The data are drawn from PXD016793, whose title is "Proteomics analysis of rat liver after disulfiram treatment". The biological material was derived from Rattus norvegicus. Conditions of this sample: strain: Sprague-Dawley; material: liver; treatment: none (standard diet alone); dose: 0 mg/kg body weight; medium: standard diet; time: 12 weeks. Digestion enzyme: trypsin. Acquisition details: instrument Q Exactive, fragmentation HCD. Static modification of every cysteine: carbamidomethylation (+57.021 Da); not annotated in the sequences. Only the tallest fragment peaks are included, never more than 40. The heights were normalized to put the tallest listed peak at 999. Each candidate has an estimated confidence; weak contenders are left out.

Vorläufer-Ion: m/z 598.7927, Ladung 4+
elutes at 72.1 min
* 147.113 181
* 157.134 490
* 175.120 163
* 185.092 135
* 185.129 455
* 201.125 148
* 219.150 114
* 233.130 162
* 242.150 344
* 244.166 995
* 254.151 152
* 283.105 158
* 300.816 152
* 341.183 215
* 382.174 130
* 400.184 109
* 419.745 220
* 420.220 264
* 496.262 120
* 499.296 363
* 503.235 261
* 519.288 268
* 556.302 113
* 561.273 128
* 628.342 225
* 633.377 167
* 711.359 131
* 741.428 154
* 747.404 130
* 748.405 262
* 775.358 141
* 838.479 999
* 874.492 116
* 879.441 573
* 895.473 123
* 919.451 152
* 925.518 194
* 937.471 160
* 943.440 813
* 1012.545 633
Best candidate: HEVHLSFSPSQSLPASQTHM[+15.9949]R - high
Mods: oxidation on M20
Precursor mass error: +1.1 ppm
Share of listed intensity explained: 24%
Backbone bonds with an ion: 6 of 20
Protein match: C3 and PZP-like, alpha-2-macroglobulin domain containing 8 (Mug6, A0A8I6AG69)
Location: 559-579
Measured neutral mass: 2391.142 Da
Annotated peaks: 943.44: y8; 879.44: y8-CH4SO; 503.24: b4; 175.12: y1; 937.47: b8; 919.45: b8-H2O; 775.36: y6; 711.36: y6-CH4SO; 561.27: b10^2; 496.26: y4-CH4SO
Probably co-isolated: ALSSPIEPVQR/2 at m/z 598.83, with 185.13: b2; 628.34: y5; 741.43: y6; 838.48: y7; 925.52: y8; 1012.55: y9